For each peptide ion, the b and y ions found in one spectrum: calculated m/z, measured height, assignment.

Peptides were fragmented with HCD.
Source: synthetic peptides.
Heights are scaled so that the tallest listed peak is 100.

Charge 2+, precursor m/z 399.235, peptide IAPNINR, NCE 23
185.1284	9	b2
307.1745	100	y5++
342.6930	4	y6++
402.2459	3	y3
516.2889	4	y4
613.3416	32	y5
684.3787	2	y6

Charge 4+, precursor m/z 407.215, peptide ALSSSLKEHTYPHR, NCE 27
137.0817	2	y3+++
175.1190	16	y1
185.1284	24	b2
205.1190	9	y3++
312.1779	3	y2
337.1745	3	y5++
405.7039	2	y6++
406.5435	2	b11+++
409.2306	82	y3
423.2229	11	y10+++
446.2245	11	b5
452.2336	19	y11+++
481.2443	100	y12+++
518.9390	13	y13+++
534.2727	16	y8++
572.2939	27	y4
590.8147	13	y9++
634.3307	58	y10++
673.3416	18	y5
677.8467	33	y11++
721.3628	23	y12++
726.3675	7	b13++
810.4006	10	y6
939.4431	7	y7

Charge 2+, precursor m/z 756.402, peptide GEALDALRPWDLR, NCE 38
175.1190	29	y1
187.0713	14	b2
258.1085	14	b3
288.2030	100	y2
371.1925	3	b4
486.2195	2	b5
513.7958	7	y8++
557.2566	3	b6
663.3699	2	y11++
669.3461	3	b12++
670.3406	2	b7
686.3621	11	y5
826.4418	6	b8
1224.6007	30	b11

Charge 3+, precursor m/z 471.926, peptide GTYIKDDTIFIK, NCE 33
147.1128	100	y1
159.0764	46	b2
204.1363	6	y3++
260.1969	66	y2
260.6783	2	y4++
322.1397	6	b3
407.2653	86	y3
435.2238	3	b4
490.2766	70	y8++
520.3494	29	y4
546.8186	25	y9++
621.3970	22	y5
628.3503	32	y10++
736.4240	17	y6
793.3727	7	b7
851.4509	89	y7
894.4203	7	b8
979.5459	82	y8
1092.6299	9	y9

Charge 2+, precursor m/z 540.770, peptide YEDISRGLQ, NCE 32
147.0764	14	y1
260.1605	1	y2
293.1132	22	b2
408.1401	17	b3
473.2831	3	y4
560.3151	31	y5
673.3992	21	y6
788.4261	100	y7
821.3788	3	b7
917.4687	34	y8
934.4629	7	b8